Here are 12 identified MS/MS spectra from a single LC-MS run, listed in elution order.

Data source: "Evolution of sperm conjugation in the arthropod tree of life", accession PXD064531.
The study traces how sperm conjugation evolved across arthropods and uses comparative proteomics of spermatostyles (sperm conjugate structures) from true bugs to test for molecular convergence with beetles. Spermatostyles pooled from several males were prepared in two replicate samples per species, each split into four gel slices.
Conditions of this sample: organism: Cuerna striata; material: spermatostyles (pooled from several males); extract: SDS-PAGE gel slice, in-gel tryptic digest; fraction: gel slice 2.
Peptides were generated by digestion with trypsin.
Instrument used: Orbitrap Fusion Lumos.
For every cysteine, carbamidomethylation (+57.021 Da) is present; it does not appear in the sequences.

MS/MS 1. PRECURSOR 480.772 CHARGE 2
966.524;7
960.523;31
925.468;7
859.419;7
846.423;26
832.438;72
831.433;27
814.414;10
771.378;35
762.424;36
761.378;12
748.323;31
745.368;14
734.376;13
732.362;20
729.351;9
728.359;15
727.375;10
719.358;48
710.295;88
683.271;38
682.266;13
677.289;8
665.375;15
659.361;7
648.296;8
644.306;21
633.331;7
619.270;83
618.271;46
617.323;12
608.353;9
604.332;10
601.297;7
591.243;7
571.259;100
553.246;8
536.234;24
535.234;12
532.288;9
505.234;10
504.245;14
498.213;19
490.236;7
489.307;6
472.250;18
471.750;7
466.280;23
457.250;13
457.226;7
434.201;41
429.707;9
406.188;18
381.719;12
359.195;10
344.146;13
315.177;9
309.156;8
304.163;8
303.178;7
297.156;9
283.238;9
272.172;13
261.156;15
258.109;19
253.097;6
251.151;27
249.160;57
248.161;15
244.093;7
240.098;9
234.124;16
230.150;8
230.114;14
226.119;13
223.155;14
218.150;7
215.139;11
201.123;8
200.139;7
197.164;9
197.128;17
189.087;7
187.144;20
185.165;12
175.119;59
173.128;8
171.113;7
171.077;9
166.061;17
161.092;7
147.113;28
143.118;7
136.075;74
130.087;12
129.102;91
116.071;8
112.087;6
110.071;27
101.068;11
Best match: KLDDLQTK
Confidence: strong
Matched intensity: 16%
Labelled peaks:
129.102,y1-H2O
130.087,y1-NH3
147.113,y1
230.150,y2-H2O
248.161,y2
359.195,y3-NH3
472.250,b4
489.307,y4
604.332,y5
719.358,y6
832.438,y7

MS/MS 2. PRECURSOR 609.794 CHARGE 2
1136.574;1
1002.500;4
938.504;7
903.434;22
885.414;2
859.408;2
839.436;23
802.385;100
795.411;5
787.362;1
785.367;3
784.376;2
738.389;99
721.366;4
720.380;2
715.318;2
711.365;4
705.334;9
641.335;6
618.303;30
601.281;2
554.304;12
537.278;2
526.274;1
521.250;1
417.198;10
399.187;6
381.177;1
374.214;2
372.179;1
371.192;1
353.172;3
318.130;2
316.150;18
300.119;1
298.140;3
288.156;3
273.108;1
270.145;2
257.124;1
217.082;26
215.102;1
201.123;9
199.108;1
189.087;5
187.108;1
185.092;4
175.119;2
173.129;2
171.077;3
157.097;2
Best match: TDVTPSPM[Oxidation]AQR
Confidence: very strong
Matched intensity: 92%
Labelled peaks:
157.097,int. PS-CO
173.129,int. VT-CO
175.119,y1
185.092,int. PS
187.108,int. DV-CO
189.087,a2
199.108,int. TP
201.123,int. VT
215.102,int. DV
217.082,b2
288.156,a3
298.140,b3-H2O
316.150,b3
353.172,y6²⁺
374.214,y3
399.187,b4-H2O
417.198,b4
521.250,y4
554.304,y5-CH4SO
601.281,b6
618.303,y5
641.335,y6-CH4SO
705.334,y6
738.389,y7-CH4SO
784.376,y7-H2O
785.367,y7-NH3
802.385,y7
839.436,y8-CH4SO
903.434,y8
938.504,y9-CH4SO
1002.500,y9

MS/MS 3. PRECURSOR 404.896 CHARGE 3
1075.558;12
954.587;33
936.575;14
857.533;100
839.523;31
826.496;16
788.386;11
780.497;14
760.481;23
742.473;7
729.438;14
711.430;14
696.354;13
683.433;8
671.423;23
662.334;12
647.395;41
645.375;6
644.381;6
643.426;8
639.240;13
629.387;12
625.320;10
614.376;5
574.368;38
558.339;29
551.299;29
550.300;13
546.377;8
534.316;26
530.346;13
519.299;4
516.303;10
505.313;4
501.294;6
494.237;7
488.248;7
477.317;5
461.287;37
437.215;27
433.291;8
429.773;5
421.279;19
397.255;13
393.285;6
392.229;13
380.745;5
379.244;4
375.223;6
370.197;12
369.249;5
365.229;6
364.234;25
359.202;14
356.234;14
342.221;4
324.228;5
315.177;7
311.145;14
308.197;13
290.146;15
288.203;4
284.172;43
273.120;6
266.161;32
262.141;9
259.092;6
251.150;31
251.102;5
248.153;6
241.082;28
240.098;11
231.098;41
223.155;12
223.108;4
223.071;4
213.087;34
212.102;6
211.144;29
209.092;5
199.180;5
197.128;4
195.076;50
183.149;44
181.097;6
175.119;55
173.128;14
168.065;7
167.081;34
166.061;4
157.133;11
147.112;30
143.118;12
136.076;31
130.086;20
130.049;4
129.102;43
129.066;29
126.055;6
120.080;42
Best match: EEPPLIHIHK
Confidence: very strong
Matched intensity: 42%
Labelled peaks:
129.102,y1-H2O
130.086,y1-NH3
147.112,y1
231.098,a2
241.082,b2-H2O
259.092,b2
266.161,y2-H2O
284.172,y2
308.197,int. PPL
324.228,int. PLI
364.234,int. LIH
379.244,y3-H2O
380.745,y6²⁺
397.255,y3
421.279,int. PPLI
461.287,int. PLIH
477.317,int. LIHI
501.294,int. IHIH
516.303,y4-H2O
534.316,y4
558.339,int. PPLIH
574.368,int. PLIHI
647.395,y5
671.423,int. PPLIHI
711.430,int. PLIHIH
760.481,y6
857.533,y7
954.587,y8

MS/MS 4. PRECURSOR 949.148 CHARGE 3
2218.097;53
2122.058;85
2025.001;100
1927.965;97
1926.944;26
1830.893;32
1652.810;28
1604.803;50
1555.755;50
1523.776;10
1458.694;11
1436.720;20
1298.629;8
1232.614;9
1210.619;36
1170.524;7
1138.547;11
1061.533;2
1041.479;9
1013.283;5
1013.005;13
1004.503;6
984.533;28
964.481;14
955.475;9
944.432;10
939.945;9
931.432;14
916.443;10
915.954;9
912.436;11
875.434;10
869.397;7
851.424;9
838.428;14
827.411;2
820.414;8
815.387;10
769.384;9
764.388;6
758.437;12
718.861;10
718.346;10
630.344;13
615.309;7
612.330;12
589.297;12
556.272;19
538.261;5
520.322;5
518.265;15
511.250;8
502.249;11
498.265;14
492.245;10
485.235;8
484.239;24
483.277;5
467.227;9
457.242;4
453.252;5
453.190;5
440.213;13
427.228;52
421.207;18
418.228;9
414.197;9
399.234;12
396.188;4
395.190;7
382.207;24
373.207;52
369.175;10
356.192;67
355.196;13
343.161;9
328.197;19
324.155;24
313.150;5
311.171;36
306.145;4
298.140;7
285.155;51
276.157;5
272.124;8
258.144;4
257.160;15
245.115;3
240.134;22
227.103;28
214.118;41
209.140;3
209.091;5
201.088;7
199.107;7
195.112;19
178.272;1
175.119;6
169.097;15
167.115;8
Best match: AAAAAAAEPPPPPEPAPEPEPEKKEPEK
Confidence: very strong
Matched intensity: 65%
Labelled peaks:
169.097,int. PA
195.112,int. PP
199.107,int. EP-CO
201.088,int. AE
209.091,int. EP-H2O
214.118,b3
227.103,int. EP
257.160,a4
258.144,y2-H2O
272.124,int. AAE
276.157,y2
285.155,b4
298.140,int. AEP
306.145,int. EPP-H2O
324.155,int. EPP
328.197,a5
343.161,int. AAAE
355.196,y3-H2O
356.192,b5
369.175,int. AAEP
373.207,y3
395.190,int. AEPP
399.234,a6
421.207,int. EPPP
427.228,b6
484.239,y4-H2O
492.245,int. PPEPA
498.265,b7
502.249,y4
589.297,int. PPPEPA
612.330,y5-H2O
615.309,int. PPPPPE
630.344,y5
718.861,y12²⁺
758.437,y6
915.954,y16²⁺
955.475,y17-H2O²⁺
964.481,y17²⁺
984.533,y8
1004.503,y18-NH3²⁺
1013.005,y18²⁺
1061.533,y19²⁺
1210.619,y10
1436.720,y12
1604.803,y14
1830.893,y16
1927.965,y17
2025.001,y18
2122.058,y19

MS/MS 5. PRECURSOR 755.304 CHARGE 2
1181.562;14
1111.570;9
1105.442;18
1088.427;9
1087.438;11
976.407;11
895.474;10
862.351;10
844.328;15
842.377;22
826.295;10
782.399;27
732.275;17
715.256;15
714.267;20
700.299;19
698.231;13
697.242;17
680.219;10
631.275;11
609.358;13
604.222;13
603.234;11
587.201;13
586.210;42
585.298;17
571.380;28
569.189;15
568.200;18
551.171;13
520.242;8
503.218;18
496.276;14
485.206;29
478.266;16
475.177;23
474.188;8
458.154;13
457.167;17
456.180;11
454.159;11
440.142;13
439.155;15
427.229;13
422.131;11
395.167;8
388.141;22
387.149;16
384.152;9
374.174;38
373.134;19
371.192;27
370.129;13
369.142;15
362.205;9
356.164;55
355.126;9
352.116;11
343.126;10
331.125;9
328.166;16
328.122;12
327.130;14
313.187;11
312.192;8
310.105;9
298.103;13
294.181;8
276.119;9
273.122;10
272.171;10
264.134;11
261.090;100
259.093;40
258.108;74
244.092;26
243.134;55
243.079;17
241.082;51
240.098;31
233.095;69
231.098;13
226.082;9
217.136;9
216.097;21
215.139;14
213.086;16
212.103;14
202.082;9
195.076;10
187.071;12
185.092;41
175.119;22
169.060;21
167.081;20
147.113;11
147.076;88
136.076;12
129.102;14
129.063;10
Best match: EMLEQSGSNEEEGA
Confidence: very strong
Matched intensity: 35%
Labelled peaks:
147.076,y2
233.095,a2
243.079,b2-H2O
258.108,y3-H2O
261.090,b2
276.119,y3
331.125,int. SNE
355.126,int. NEE-H2O
356.164,b3-H2O
371.192,int. LEQ
373.134,int. NEE
374.174,b3
387.149,y4-H2O
485.206,b4-H2O
503.218,b4
631.275,b5
700.299,b6-H2O
862.351,b8
976.407,b9
1087.438,b10-H2O
1088.427,b10-NH3
1105.442,b10

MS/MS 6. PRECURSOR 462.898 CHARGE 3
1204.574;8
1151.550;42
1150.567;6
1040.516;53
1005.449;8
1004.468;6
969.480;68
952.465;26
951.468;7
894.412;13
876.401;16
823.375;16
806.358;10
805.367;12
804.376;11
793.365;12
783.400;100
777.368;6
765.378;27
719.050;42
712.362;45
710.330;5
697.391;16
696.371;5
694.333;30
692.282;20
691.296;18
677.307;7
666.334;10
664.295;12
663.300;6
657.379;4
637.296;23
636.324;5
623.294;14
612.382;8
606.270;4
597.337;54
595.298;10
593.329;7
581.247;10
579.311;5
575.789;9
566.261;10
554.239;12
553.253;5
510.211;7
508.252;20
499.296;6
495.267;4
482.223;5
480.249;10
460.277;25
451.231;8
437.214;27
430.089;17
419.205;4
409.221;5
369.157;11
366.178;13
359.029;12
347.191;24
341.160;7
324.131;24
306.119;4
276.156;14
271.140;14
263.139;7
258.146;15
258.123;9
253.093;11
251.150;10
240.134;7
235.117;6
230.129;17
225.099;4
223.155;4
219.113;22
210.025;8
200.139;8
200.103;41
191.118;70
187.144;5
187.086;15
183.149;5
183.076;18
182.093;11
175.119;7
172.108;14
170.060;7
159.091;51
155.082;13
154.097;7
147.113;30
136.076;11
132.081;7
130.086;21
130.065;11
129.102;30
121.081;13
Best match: FAQAWADHLAEK
Confidence: very strong
Matched intensity: 52%
Labelled peaks:
129.102,y1-H2O
130.086,y1-NH3
147.113,y1
159.091,immonium W
172.108,int. AQ-CO
191.118,a2
200.103,int. AQ
219.113,b2
223.155,int. HL-CO
225.099,int. DH-CO
230.129,int. AW-CO
251.150,int. HL
253.093,int. DH
258.123,int. AW
258.146,y2-H2O
271.140,int. AQA
276.156,y2
324.131,int. ADH
347.191,y3
366.178,int. DHL
437.214,int. ADHL
451.231,int. HLAE
460.277,y4
510.211,int. WADH
575.789,y10-H2O²⁺
597.337,y5
712.362,y6
783.400,y7
951.468,y8-H2O
969.480,y8
1150.567,y10-H2O
1151.550,y10-NH3

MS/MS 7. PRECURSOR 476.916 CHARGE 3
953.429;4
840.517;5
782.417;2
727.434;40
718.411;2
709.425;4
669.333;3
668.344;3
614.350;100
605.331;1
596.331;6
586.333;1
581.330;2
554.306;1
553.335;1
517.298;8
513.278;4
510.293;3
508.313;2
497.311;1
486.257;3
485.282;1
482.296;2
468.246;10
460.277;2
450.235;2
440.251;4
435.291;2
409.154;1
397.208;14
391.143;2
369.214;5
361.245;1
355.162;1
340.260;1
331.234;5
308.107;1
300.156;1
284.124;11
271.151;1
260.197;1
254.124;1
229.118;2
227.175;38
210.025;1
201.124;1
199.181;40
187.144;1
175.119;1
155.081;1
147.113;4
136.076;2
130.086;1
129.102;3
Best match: NRLETFCFTIK
Confidence: strong
Matched intensity: 6%
Labelled peaks:
129.102,y1-H2O
130.086,y1-NH3
147.113,y1
254.124,b2-NH3
260.197,y2
271.151,b2
361.245,y3
485.282,a4
508.313,y4
513.278,b4
668.344,y5

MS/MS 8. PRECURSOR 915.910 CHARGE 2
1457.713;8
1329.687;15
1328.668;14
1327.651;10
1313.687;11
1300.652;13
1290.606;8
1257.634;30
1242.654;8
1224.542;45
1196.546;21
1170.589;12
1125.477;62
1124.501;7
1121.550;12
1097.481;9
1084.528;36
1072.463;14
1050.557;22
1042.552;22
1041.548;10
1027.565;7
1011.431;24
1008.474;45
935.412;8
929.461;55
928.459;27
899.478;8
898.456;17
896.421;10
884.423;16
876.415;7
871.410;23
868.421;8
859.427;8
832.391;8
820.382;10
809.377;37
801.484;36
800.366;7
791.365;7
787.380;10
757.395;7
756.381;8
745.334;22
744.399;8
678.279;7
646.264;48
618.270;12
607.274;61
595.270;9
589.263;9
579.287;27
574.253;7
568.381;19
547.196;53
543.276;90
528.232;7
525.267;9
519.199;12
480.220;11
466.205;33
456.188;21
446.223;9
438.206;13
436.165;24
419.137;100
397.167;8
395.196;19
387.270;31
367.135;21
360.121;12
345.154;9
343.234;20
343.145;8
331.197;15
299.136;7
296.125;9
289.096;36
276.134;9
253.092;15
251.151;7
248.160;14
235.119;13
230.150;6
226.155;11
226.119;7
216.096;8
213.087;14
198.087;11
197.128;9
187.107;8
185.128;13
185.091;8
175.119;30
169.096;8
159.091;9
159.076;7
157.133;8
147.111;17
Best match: [Gln->pyro-Glu]-QFCQVIHDNVPDM[Oxidation]TK
Confidence: very strong
Matched intensity: 47%
Labelled peaks:
147.111,y1
230.150,y2-H2O
248.160,y2
331.197,y3-CH4SO
360.121,int. PDM[Oxidation]
367.135,int. HDN
395.196,y3
419.137,b3
436.165,int. FCQ
446.223,y4-CH4SO
466.205,int. HDNV
480.220,int. IHDN
519.199,a4
528.232,y9-NH3²⁺
543.276,y5-CH4SO
547.196,b4
589.263,y5-H2O
607.274,y5
618.270,a5
646.264,b5
820.382,y7
871.410,y8-CH4SO
935.412,y8
1008.474,y9-CH4SO
1011.431,b8
1072.463,y9
1097.481,a9
1121.550,y10-CH4SO
1125.477,b9
1196.546,a10
1224.542,b10

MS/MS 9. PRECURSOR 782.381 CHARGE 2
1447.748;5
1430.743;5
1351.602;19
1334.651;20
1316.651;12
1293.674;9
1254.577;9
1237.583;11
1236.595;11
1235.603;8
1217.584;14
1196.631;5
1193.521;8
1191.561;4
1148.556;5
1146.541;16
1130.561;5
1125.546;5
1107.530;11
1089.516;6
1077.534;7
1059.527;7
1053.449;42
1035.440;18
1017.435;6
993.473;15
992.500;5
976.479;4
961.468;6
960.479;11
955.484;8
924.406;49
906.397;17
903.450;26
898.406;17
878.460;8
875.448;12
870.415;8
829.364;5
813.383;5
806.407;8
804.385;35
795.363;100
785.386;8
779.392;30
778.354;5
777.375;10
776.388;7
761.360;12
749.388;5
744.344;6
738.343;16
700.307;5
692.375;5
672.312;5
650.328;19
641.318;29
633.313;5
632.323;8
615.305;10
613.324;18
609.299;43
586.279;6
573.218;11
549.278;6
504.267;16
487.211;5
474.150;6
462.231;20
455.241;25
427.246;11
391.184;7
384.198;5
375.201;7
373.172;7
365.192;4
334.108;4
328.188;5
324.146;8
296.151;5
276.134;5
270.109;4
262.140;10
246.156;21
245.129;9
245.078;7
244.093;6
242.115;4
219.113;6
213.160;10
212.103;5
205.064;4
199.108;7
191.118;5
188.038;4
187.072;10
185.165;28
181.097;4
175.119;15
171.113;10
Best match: VLDEDNVFQLEDK
Confidence: very strong
Matched intensity: 16%
Labelled peaks:
185.165,a2
213.160,b2
262.140,y2
328.188,b3
373.172,y3-H2O
391.184,y3
504.267,y4
615.305,y5-NH3
632.323,y5
779.392,y6
878.460,y7
992.500,y8
1089.516,y9-H2O
1107.530,y9
1236.595,y10
1351.602,y11
Apparently also in the isolation window: AFVHWYVGEGM[Oxidation]EEGEFSEAR [z=3] - y1 175.119, b2 219.113, y2 246.156, y3 375.201, b4 455.241, y4 462.231, y5 609.299, b5 641.318, y6 738.343, y7 795.363, b6 804.385, b7 903.450, y8 924.406, b8 960.479, y9 1053.449, b10 1146.541

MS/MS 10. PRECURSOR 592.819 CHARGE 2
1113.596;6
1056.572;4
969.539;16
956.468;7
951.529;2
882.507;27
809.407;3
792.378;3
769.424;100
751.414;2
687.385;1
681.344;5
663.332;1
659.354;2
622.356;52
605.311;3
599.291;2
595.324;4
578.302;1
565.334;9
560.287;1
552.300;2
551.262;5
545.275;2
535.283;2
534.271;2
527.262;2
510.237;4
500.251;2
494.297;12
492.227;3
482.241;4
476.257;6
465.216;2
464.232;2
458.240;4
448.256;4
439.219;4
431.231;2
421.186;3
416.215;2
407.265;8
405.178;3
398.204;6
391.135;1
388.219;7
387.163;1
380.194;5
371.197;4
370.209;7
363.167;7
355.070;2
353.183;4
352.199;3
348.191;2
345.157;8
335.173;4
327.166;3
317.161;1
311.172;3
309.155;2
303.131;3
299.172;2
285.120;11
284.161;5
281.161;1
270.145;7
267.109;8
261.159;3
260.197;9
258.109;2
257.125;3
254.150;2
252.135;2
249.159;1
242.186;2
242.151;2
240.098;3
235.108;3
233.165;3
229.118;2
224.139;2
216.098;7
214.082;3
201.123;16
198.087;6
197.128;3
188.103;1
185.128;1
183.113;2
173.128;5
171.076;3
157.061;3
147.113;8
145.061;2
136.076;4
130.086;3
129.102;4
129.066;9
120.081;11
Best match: AGSSLFGASFLK
Confidence: very strong
Matched intensity: 65%
Labelled peaks:
120.081,immonium F
129.066,b2
129.102,y1-H2O
130.086,y1-NH3
145.061,int. GS
147.113,y1
173.128,int. SL-CO
183.113,int. SL-H2O
188.103,a3
198.087,b3-H2O
201.123,int. SL
216.098,b3
233.165,int. LF-CO
235.108,int. SF
242.186,y2-H2O
260.197,y2
261.159,int. LF
285.120,b4-H2O
303.131,b4
348.191,int. SLF
363.167,int. FGAS
388.219,a5
398.204,b5-H2O
407.265,y3
416.215,b5
494.297,y4
545.275,b6-H2O
565.334,y5
622.356,y6
751.414,y7-H2O
769.424,y7
882.507,y8
951.529,y9-H2O
969.539,y9
1056.572,y10
1113.596,y11

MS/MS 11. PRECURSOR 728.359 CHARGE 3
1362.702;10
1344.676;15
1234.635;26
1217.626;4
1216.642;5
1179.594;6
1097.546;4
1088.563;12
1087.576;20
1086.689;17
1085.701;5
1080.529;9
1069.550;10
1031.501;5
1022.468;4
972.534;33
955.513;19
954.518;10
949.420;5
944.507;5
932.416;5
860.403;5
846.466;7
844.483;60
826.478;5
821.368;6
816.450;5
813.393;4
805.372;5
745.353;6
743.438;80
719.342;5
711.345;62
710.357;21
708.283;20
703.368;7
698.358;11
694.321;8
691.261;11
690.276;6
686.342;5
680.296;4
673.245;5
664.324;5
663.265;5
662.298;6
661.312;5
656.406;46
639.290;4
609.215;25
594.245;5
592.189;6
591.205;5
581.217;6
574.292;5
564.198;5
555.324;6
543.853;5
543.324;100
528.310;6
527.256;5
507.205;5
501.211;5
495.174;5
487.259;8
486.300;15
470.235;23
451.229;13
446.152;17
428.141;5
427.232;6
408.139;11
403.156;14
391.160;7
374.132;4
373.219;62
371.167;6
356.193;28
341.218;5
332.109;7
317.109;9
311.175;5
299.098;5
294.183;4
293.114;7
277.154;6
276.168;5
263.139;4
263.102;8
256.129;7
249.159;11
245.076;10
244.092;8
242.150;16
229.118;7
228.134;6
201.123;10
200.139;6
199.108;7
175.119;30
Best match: NSDEYVIQFDQTSLGLPTR
Confidence: very strong
Matched intensity: 65%
Labelled peaks:
175.119,y1
199.108,int. PT
201.123,int. SL
242.150,int. IQ
244.092,int. DQ
245.076,int. DE
263.102,int. FD
263.139,int. YV
276.168,y2
293.114,int. EY
299.098,b3-H2O
317.109,b3
332.109,int. SDE
341.218,int. VIQ
356.193,y3-NH3
373.219,y3
391.160,int. QFD
408.139,int. DEY
428.141,b4-H2O
446.152,b4
486.300,y4
495.174,int. SDEY
507.205,int. DEYV
543.324,y5
581.217,a5
591.205,b5-H2O
592.189,b5-NH3
609.215,b5
656.406,y6
690.276,b6-H2O
691.261,b6-NH3
708.283,b6
743.438,y7
821.368,b7
826.478,y8-H2O
844.483,y8
949.420,b8
955.513,y9-NH3
972.534,y9
1069.550,y10-H2O
1087.576,y10
1216.642,y11-H2O
1217.626,y11-NH3
1234.635,y11
1344.676,y12-H2O
1362.702,y12

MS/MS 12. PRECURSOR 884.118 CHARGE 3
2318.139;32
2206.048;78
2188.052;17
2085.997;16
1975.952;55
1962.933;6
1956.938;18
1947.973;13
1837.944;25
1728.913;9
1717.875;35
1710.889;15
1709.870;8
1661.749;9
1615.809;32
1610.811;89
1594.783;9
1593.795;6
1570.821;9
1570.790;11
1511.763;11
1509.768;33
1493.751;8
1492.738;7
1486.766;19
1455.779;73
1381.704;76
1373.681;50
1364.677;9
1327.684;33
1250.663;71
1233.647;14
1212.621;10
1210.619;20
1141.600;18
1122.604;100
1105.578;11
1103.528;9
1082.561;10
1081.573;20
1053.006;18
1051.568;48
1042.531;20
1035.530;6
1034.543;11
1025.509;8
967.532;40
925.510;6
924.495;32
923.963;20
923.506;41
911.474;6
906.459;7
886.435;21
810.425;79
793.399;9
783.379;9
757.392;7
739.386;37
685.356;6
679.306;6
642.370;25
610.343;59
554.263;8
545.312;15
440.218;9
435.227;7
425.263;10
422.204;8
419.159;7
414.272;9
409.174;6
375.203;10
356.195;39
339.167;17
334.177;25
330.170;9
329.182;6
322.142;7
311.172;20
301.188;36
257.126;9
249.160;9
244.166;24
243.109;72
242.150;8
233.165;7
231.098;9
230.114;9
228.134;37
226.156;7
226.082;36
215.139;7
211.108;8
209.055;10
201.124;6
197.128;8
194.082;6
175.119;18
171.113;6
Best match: NQLSELQGAVTQMQAQLAEGQLHR
Confidence: very strong
Matched intensity: 47%
Labelled peaks:
171.113,int. AV
175.119,y1
201.124,int. LS
226.082,b2-NH3
230.114,int. TQ
242.150,int. QL
243.109,b2
257.126,int. QGA
311.172,int. QLS-H2O
329.182,int. QLS
339.167,b3-NH3
356.195,b3
425.263,y3
554.263,b5-H2O
610.343,y5
685.356,b6
739.386,y6
793.399,y7-NH3
810.425,y7
923.506,y8
1034.543,y9-NH3
1051.568,y9
1105.578,y10-NH3
1122.604,y10
1233.647,y11-NH3
1250.663,y11
1364.677,y12-NH3
1381.704,y12
1492.738,y13-NH3
1493.751,y13-NH3 M+1
1509.768,y13
1593.795,y14-NH3
1610.811,y14
1709.870,y15
1837.944,y17
1947.973,y18-H2O
Apparently also in the isolation window: VQFLNSSFIEIYENPIDRPQNK [z=3] - b2 228.134, b3 375.203, y5 642.370, y6 757.392, y8 967.532, y9 1081.573, y10 1210.619, y11 1373.681, y12 1486.766, b13 1570.790, y13 1615.809